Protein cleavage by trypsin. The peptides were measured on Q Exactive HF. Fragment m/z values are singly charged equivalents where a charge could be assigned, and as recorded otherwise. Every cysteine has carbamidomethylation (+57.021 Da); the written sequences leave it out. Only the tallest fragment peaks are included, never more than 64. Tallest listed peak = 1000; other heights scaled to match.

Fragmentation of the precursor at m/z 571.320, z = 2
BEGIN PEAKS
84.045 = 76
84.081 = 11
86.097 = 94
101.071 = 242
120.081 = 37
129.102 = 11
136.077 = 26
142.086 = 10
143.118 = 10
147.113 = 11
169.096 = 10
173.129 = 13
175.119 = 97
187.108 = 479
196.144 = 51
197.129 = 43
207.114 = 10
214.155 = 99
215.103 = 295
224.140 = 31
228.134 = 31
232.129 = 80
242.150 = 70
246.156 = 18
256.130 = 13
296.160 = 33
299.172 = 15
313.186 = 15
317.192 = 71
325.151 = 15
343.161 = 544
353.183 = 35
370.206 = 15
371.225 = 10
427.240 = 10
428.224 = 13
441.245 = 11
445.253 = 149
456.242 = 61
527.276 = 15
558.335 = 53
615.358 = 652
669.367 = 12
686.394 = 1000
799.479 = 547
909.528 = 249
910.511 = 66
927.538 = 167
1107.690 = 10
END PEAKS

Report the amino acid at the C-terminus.
That is arginine (R).

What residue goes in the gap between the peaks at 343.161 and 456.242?
It works out to 113.081, which fits leucine or isoleucine (L/I) (residue mass 113.084).

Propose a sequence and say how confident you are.
1. DVQIAGIQAAR 99%

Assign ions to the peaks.
84.05: immonium Q-17
86.10: immonium L/I
101.07: immonium Q
175.12: y1
187.11: a2
214.16: int(QI-28)
215.10: b2
228.13: int(VQ)
242.15: int(QI)
246.16: y2
299.17: int(GIQ)
313.19: int(QIA)
317.19: y3
325.15: b3-18
343.16: b3
370.21: int(QIAG)
427.24: y4-18
428.22: y4-17
445.25: y4
456.24: b4
558.34: y5
615.36: y6
669.37: y7-17
686.39: y7
799.48: y8
910.51: y9-17
927.54: y9

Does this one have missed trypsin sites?
Count: 0.